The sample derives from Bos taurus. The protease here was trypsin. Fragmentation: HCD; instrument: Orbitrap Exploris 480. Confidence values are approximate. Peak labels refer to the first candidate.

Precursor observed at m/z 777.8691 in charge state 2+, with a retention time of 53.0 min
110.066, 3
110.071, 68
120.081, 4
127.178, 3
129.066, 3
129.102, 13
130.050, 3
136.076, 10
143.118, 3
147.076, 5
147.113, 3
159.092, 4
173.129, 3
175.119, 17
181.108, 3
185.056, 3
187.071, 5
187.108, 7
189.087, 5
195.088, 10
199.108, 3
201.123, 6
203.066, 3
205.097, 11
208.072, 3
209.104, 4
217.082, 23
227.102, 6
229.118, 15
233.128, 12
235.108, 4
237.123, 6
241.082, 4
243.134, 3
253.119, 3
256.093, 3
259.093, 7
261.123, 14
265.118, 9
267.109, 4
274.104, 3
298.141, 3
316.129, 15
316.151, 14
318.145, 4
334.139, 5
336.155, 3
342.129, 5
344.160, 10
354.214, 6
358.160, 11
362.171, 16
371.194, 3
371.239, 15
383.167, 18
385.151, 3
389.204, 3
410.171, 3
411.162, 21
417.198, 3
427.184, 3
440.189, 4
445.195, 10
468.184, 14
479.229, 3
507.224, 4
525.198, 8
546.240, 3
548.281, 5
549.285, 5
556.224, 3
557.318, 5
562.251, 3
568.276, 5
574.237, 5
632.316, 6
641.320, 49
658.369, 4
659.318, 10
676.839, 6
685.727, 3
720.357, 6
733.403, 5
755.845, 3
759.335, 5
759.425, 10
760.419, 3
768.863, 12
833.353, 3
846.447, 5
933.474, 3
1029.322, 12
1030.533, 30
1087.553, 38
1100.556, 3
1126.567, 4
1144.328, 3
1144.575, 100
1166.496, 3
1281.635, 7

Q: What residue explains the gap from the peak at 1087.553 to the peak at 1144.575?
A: The interval measures 57.022 and matches glycine (G), residue mass 57.021.

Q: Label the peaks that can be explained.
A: 175.12: y1 +R | 371.24: y3 +PV | 557.32: y4 +W | 658.37: y5 +T | 846.45: y7 +ST | 933.47: y8 +S | 1030.53: y9 +P | 1087.55: y10 +G | 1144.58: y11 +G | 1281.64: y12 +H | 641.32: y12^2+ | 676.84: y13^2+ +A | 720.36: y14^2+ +S | 203.07: b2 +DS | 274.10: b3 +A | 411.16: b4 +H | 468.18: b5 +G | 354.21: y3-NH3 | 1126.57: y11-H2O | 632.32: y12-H2O^2+ | 185.06: b2-H2O | 256.09: b3-H2O | 1166.50: b12-H2O | 383.17: a4 | 440.19: a5 | 768.86: parent-H2O^2+ | 181.11: AH-CO internal | 189.09: ST internal | 195.09: HG internal | 209.10: AH internal | 110.07: imm H | 159.09: imm W

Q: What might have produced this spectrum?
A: DSAHGGPSSTTWPVR
Est. probability: 99%

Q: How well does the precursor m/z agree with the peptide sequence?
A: The m/z should be 777.8684 in theory, so the error is +0.9 ppm.

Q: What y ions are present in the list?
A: y1, y3, y4, y5, y7, y8, y9, y10, y11, y12, y13 and y14.